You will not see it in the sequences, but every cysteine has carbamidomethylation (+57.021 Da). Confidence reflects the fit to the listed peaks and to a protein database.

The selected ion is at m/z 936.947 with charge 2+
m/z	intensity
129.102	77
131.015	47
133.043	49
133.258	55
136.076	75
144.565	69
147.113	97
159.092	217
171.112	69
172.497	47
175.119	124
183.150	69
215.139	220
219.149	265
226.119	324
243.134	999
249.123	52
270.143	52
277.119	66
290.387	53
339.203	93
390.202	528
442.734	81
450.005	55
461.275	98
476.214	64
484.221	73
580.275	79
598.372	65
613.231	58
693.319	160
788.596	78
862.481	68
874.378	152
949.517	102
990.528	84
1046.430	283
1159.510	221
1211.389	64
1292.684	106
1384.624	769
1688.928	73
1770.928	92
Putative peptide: LEFVPQLGDMYSCSVK
Match probability: 0.99
Modified residues: only the fixed ones
Molecular formula: C83H129N19O26S2
Calculated mass: 1871.8798 Da
Share of listed intensity explained: 65%
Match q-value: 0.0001
Source protein: MHC class II antigen alpha chain (Dila-DAA, Q06KB3)
Residues: 170-185
Taxon: Dicentrarchus labrax
Residues whose order the peaks leave open: L1-E2, P5-Q6, G8-D9, M10-Y11, S12-V15
Annotated peaks: 129.102 = y1-H2O, 133.043 = immonium C(cam), 136.076 = immonium Y, 147.113 = y1, 171.112 = LG internal, 215.139 = a2, 226.119 = PQ internal, 243.134 = b2, 249.123 = EF-CO internal, 277.119 = EF internal, 339.203 = PQL internal, 390.202 = b3, 476.214 = y4-NH3, 580.275 = y5, 874.378 = y7, 1046.430 = y9, 1159.510 = y10, 1384.624 = y12

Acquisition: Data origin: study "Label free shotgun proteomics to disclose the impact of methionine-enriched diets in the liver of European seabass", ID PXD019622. In terms of species, the sample is from Dicentrarchus labrax. Sample conditions: material: liver; time: 85 days of feeding. Peptides were produced with trypsin as the protease. Analysis was carried out on Q Exactive.